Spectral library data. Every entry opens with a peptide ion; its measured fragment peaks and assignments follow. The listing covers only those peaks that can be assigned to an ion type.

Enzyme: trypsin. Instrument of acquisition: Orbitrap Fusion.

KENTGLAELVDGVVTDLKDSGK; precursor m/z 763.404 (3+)
240.134 (17.0) [b(2)-H2O]
291.166 (23.5) [y(3)]
406.193 (16.3) [y(4)]
423.223 (15.4) [y(8)-H2O++]
481.763 (30.3) [y(9)++]
559.804 (16.9) [y(11)++]
617.322 (24.1) [y(12)++]
643.338 (25.0) [b(6)]
647.373 (26.4) [y(6)]
714.374 (22.5) [b(7)]
757.738 (20.9) [precursor-NH3+++]
843.418 (70.5) [b(8)]
863.445 (86.1) [y(8)]
956.504 (69.7) [b(9)]
962.513 (100.0) [y(9)]
999.514 (20.6) [b(19)++]
1055.575 (16.6) [b(10)]
1118.601 (33.7) [y(11)]
1170.594 (22.9) [b(11)]
1227.617 (53.7) [b(12)]
1233.628 (56.3) [y(12)]
1326.682 (15.3) [b(13)]
1332.688 (15.1) [y(13)]
Probability: 99%

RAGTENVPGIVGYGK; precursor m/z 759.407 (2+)
129.101 (31.1) [y(1)-H2O]
130.086 (8.3) [y(1)-NH3]
136.075 (27.2) [imm(Y)]
147.112 (22.9) [y(1)]
186.122 (12.8) [y(2)-H2O]
204.133 (72.3) [y(2)]
367.196 (29.8) [y(3)]
424.218 (89.7) [y(4)]
498.265 (8.9) [b(10)++]
498.767 (9.3) [b(10)++ iso1]
515.255 (13.7) [b(5)]
523.286 (50.2) [y(5)]
547.797 (9.7) [b(11)++]
576.310 (11.0) [b(12)++]
576.813 (12.0) [b(12)++ iso1]
629.303 (14.4) [b(6)]
700.371 (41.0) [a(7)]
728.368 (100.0) [b(7)]
750.897 (58.8) [precursor-NH3++]
790.446 (63.7) [y(8)]
882.444 (30.3) [b(9)]
967.524 (23.4) [a(10)]
995.524 (58.2) [b(10)]
1066.598 (23.4) [a(11)]
1094.595 (58.1) [b(11)]
1151.611 (55.7) [b(12)]
1314.678 (36.3) [b(13)]
1371.704 (17.6) [b(14)]
Probability: 99%

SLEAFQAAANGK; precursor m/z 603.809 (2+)
120.081 (8.9) [imm(F)]
129.102 (9.6) [y(1)-H2O]
147.113 (3.4) [y(1)]
173.092 (3.9) [EA-CO internal]
173.128 (100.0) [a(2)]
201.087 (6.8) [EA internal]
201.123 (52.2) [b(2)]
204.134 (9.9) [y(2)]
243.133 (3.6) [LE internal]
276.134 (6.6) [FQ internal]
312.155 (3.5) [b(3)-H2O]
318.177 (11.6) [y(3)]
330.166 (23.5) [b(3)]
347.171 (7.0) [AFQ internal]
383.192 (5.0) [b(4)-H2O]
389.214 (16.4) [y(4)]
401.203 (14.8) [b(4)]
460.251 (22.8) [y(5)]
531.287 (34.7) [y(6)]
642.318 (15.2) [y(7)-NH3]
659.345 (22.7) [y(7)]
789.385 (5.3) [y(8)-NH3]
806.412 (36.6) [y(8)]
860.425 (3.7) [y(9)-NH3]
877.448 (35.8) [y(9)]
988.477 (4.2) [y(10)-H2O]
989.471 (5.6) [y(10)-NH3]
1006.489 (30.8) [y(10)]
Probability: 99%

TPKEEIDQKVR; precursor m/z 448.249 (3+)
171.112 (11.8) [a(2)]
175.118 (25.0) [y(1)]
199.107 (12.9) [b(2)]
226.154 (13.6) [PK internal]
257.161 (100.0) [y(2)-NH3]
265.673 (27.7) [y(4)++]
274.187 (32.3) [y(2)]
379.729 (12.4) [y(6)++]
402.282 (28.3) [y(3)]
414.566 (57.3) [y(10)+++]
442.243 (15.9) [precursor-H2O+++]
499.765 (16.1) [y(8)-H2O++]
508.772 (19.9) [y(8)++]
513.314 (14.2) [y(4)-NH3]
530.341 (31.5) [y(4)]
564.307 (11.2) [y(9)-NH3++]
572.819 (48.7) [y(9)++]
585.289 (27.2) [b(5)]
645.367 (38.0) [y(5)]
712.351 (11.7) [PKEEID internal]
813.398 (24.0) [b(7)]
887.494 (10.2) [y(7)]
1016.537 (12.4) [y(8)]
Probability: 99%

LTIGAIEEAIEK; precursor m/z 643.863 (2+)
129.102 (6.3) [y(1)-H2O]
147.113 (5.6) [y(1)]
171.113 (8.8) [IG internal]
187.144 (40.0) [a(2)]
197.128 (17.4) [b(2)-H2O]
215.139 (38.5) [b(2)]
242.150 (9.9) [IGA internal]
258.145 (3.3) [y(2)-H2O]
272.161 (4.6) [TIG internal]
276.156 (8.0) [y(2)]
310.213 (16.4) [b(3)-H2O]
343.198 (7.0) [TIGA internal]
385.245 (3.8) [b(4)]
389.240 (4.6) [y(3)]
438.272 (9.7) [b(5)-H2O]
443.214 (3.9) [AIEE internal]
456.282 (5.7) [b(5)]
460.277 (10.3) [y(4)]
536.799 (12.1) [y(10)++]
589.320 (11.9) [y(5)]
634.857 (4.6) [precursor-H2O++]
718.362 (33.1) [y(6)]
831.445 (35.4) [y(7)]
902.482 (22.4) [y(8)]
959.504 (100.0) [y(9)]
1072.586 (42.5) [y(10)]
1173.635 (8.5) [y(11)]
Probability: 99%

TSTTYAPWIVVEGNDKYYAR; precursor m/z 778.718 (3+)
161.091 (8.9) [a(2)]
189.086 (12.6) [b(2)]
272.123 (9.9) [b(3)-H2O]
284.138 (22.0) [PW internal]
373.172 (10.4) [b(4)-H2O]
397.222 (13.4) [PWI internal]
855.433 (100.0) [y(14)++]
890.950 (44.2) [y(15)++]
972.479 (33.8) [y(16)++]
986.468 (25.6) [y(8)]
1023.007 (15.6) [y(17)++]
1073.527 (12.8) [y(18)++]
1115.519 (28.1) [y(9)]
1214.574 (28.1) [y(10)]
1313.646 (26.7) [y(11)]
1426.727 (9.9) [y(12)]
Probability: 99%